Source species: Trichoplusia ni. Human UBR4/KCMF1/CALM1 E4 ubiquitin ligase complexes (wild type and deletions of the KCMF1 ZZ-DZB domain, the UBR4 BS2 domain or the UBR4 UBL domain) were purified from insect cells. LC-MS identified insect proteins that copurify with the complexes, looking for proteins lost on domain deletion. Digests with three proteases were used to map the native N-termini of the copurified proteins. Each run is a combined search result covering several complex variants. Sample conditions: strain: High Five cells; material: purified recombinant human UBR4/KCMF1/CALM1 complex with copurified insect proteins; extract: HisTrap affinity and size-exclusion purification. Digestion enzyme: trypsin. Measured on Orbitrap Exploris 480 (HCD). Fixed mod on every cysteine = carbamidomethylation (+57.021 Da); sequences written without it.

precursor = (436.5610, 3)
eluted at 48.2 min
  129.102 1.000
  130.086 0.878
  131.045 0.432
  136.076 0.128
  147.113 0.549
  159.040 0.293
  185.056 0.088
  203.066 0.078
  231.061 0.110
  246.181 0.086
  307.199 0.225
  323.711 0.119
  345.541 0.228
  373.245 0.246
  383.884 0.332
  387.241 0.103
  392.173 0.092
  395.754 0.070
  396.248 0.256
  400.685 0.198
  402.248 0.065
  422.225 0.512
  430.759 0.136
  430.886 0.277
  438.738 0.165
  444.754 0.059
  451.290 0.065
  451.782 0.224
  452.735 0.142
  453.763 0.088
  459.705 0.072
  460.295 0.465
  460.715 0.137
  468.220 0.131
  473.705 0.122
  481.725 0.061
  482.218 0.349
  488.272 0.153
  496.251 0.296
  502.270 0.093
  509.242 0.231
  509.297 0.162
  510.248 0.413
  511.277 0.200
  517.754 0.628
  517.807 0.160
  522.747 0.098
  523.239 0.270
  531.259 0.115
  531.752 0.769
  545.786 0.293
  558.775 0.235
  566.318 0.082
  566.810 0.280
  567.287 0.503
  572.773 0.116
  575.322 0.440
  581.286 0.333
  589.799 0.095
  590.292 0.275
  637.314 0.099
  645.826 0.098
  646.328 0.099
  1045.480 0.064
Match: (+43.01)-DDDVRRYVVK
ID confidence: 90%
Alternative assignments: -
Mass error: -1.4 ppm; Cleavages seen: 7 of 9; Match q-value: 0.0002; Precursor neutral mass: 1306.661 Da; Residues whose order the peaks leave open: V4-R6
Assignments:
  129.102 1.000 <y1-H2O>
  130.086 0.878 <y1-NH3>
  131.045 0.432 <a1>
  136.076 0.128 <imm Y>
  147.113 0.549 <y1>
  159.040 0.293 <b1>
  185.056 0.088 <unknown>
  203.066 0.078 <internal DD-CO>
  231.061 0.110 <internal DD>
  246.181 0.086 <y2>
  307.199 0.225 <y7+++>
  323.711 0.119 <unknown>
  345.541 0.228 <y8+++>
  373.245 0.246 <unknown>
  383.884 0.332 <y9+++>
  387.241 0.103 <unknown>
  392.173 0.092 <b6-NH3++>
  395.754 0.070 <unknown>
  396.248 0.256 <unknown>
  400.685 0.198 <b6++>
  402.248 0.065 <y6-NH3++>
  422.225 0.512 <unknown>
  430.759 0.136 <unknown>
  430.886 0.277 <parent-NH3+++>
  438.738 0.165 <unknown>
  444.754 0.059 <unknown>
  451.290 0.065 <unknown>
  451.782 0.224 <y7-NH3++>
  452.735 0.142 <unknown>
  453.763 0.088 <unknown>
  459.705 0.072 <unknown>
  460.295 0.465 <y7++>
  460.715 0.137 <unknown>
  468.220 0.131 <unknown>
  473.705 0.122 <b7-NH3++>
  481.725 0.061 <unknown>
  482.218 0.349 <b7++>
  488.272 0.153 <unknown>
  496.251 0.296 <unknown>
  502.270 0.093 <unknown>
  509.242 0.231 <unknown>
  509.297 0.162 <y8-NH3++>
  510.248 0.413 <unknown>
  511.277 0.200 <unknown>
  517.754 0.628 <unknown>
  517.807 0.160 <y8++>
  522.747 0.098 <b8-H2O++>
  523.239 0.270 <b8-NH3++>
  531.259 0.115 <unknown>
  531.752 0.769 <b8++>
  545.786 0.293 <unknown>
  558.775 0.235 <unknown>
  566.318 0.082 <y9-H2O++>
  566.810 0.280 <y9-NH3++>
  567.287 0.503 <unknown>
  572.773 0.116 <b9-NH3++>
  575.322 0.440 <y9++>
  581.286 0.333 <b9++>
  589.799 0.095 <unknown>
  590.292 0.275 <unknown>
  637.314 0.099 <unknown>
  645.826 0.098 <unknown>
  646.328 0.099 <unknown>
  1045.480 0.064 <unknown>